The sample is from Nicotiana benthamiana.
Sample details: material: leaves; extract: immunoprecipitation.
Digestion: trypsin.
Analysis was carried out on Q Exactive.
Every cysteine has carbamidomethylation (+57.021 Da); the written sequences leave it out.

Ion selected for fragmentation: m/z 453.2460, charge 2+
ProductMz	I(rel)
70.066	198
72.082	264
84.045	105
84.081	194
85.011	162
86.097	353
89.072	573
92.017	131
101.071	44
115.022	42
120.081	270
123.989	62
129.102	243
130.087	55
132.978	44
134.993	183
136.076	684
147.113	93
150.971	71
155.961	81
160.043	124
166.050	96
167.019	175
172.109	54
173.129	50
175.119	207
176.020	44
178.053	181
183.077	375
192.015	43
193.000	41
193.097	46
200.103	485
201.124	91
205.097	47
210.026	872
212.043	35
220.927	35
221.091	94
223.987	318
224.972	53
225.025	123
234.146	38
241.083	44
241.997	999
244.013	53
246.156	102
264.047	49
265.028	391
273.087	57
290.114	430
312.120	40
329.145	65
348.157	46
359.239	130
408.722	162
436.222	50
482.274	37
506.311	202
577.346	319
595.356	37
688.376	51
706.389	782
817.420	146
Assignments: 175.119 [y1], 246.156 [y2], 359.239 [y3], 506.311 [y4], 577.346 [y5], 706.389 [y6], 200.103 [b2], 329.145 [b3], 688.376 [y6-18], 817.420 [y7-17], 408.722 [y7-18^2+], 183.077 [b2-17], 312.120 [b3-17], 172.109 [a2], 348.157 [int EAF], 84.045 [immonium E-18], 86.097 [immonium L/I], 101.071 [immonium Q], 120.081 [immonium F]
Rank 1: AQEAFLAR, 99%
Chemical formula: C40H64N12O12; Precursor error: +0.9 ppm; Explained intensity: 34%; Cleavages seen: 6 of 7; Source protein: Fructose-bisphosphate aldolase (LOC107784214, A0A1S3Z8U8); Residues: 318-325